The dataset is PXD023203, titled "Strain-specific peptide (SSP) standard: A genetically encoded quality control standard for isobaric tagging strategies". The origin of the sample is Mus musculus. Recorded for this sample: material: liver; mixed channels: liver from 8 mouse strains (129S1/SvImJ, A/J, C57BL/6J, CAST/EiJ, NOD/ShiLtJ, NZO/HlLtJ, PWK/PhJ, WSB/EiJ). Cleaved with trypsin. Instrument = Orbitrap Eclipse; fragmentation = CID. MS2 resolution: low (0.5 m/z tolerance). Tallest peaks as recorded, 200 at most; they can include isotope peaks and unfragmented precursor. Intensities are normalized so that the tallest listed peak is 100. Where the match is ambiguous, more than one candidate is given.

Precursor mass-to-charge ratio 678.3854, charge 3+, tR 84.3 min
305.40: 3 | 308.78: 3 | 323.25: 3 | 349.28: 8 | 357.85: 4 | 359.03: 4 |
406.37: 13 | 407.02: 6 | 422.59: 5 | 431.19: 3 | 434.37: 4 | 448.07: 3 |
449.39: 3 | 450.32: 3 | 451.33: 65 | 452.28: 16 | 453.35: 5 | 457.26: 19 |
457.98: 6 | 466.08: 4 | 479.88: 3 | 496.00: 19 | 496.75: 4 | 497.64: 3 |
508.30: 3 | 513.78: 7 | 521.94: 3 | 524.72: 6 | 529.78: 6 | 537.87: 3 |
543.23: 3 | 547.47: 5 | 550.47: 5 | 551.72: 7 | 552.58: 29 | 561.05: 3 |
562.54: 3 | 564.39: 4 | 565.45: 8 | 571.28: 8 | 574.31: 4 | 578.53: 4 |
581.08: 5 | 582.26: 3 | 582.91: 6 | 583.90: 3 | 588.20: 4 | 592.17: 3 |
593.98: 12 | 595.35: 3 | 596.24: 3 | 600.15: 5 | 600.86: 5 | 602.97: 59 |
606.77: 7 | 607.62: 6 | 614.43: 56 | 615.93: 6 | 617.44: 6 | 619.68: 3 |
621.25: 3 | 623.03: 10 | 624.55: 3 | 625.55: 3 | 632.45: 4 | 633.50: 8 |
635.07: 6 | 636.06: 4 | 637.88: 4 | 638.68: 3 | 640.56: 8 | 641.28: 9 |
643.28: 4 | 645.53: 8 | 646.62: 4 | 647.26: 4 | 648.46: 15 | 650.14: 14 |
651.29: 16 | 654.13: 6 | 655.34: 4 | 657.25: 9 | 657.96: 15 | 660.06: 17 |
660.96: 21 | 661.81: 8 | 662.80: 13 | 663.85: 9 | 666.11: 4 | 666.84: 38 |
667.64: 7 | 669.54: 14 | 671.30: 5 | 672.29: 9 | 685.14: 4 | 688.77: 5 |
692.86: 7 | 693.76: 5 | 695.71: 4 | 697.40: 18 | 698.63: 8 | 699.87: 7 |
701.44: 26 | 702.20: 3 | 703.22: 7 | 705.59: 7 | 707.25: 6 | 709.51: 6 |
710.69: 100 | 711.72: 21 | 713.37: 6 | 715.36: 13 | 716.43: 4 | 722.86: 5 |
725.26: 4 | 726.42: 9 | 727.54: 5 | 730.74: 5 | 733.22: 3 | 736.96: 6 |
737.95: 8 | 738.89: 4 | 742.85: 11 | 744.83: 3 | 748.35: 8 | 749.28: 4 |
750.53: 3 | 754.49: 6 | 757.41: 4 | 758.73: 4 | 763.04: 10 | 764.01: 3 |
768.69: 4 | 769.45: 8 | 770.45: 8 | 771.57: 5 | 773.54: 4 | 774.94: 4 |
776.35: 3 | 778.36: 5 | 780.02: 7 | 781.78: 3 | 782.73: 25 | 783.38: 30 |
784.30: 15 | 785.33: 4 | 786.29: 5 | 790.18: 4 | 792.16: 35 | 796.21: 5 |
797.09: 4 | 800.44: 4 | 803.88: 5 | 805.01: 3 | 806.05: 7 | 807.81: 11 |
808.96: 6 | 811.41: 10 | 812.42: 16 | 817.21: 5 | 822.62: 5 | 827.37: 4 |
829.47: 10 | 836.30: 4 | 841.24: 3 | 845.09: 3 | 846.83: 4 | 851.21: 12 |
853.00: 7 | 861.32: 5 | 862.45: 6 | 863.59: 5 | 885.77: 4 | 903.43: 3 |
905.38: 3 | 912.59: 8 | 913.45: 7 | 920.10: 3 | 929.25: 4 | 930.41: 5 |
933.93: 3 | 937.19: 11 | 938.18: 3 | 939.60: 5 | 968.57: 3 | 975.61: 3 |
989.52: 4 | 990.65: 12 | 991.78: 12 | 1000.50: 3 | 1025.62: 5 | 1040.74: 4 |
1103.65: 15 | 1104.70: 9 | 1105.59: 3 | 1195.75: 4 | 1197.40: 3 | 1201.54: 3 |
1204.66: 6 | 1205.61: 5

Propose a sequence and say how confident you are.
{"[+304.2071]-IQDSLEITNTYK[+304.2071]": "99%"}

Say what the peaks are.
451.33 → y1 +K[+304.2071]
614.43 → y2 +Y
715.36 → y3 +T
829.47 → y4 +N
748.35 → b4
990.65 → b6 +LE
496.00 → b6²⁺
1103.65 → b7 +I
552.58 → b7²⁺
1204.66 → b8 +T
602.97 → b8²⁺
660.06 → b9²⁺ +N
710.69 → b10²⁺ +T
792.16 → b11²⁺ +Y
697.40 → y3-H2O
811.41 → y4-H2O
812.42 → y4-NH3
593.98 → b8-H2O²⁺
701.44 → b10-H2O²⁺
452.28 → y1 M+1
716.43 → y3 M+1
749.28 → b4 M+1
1104.70 → b7 M+1
1205.61 → b8 M+1